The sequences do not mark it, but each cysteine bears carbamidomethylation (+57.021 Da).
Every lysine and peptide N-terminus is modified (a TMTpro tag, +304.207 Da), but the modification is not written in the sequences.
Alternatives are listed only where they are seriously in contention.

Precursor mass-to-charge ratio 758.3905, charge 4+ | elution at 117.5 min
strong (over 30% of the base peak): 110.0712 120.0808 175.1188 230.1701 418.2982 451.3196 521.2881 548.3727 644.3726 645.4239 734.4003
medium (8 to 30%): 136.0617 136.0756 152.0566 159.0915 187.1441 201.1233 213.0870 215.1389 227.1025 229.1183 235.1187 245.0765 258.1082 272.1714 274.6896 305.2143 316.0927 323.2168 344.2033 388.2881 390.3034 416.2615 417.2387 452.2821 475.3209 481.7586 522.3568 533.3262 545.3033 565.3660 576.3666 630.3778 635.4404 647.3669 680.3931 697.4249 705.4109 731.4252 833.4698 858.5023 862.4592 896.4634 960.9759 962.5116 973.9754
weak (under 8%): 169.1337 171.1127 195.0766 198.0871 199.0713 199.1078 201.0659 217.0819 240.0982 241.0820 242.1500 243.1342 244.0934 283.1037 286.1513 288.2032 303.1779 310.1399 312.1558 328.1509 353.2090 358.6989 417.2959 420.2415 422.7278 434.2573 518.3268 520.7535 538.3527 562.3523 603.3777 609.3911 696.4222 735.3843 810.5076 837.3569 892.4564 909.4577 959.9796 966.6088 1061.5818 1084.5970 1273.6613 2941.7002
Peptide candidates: {"FLDTDTICYRVEEPETLVELQR": "confident, 99%"}
Calculated monoisotopic mass: 3029.5340 Da; Precursor mass error: -0.4 ppm; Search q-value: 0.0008; Protein match: ATP synthase mitochondrial F1 complex assembly factor 2 (ATPAF2, Q8N5M1); Species: Homo sapiens
Annotation:
immonium F	120.0808
y(1)	175.1188
y(5)	644.3726
immonium Y	136.0756
whole tag	305.2143
y(4)	545.3033
b(3)	680.3931
b(1)	452.2821
b(13)^2+	973.9754
y(3)	416.2615
b(5)	896.4634
y(7)	858.5023
y(15)^2+	960.9759
b(2)	565.3660
y(2)-NH3	286.1513
b(12)^2+	909.4577
int PET-H2O	310.1399
y(9)	1084.5970
int PET	328.1509
y(2)	303.1779

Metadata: The sample analysed here came from Homo sapiens. Proteolysis: trypsin. The instrument in this experiment was Orbitrap Exploris 480; ions were fragmented by HCD.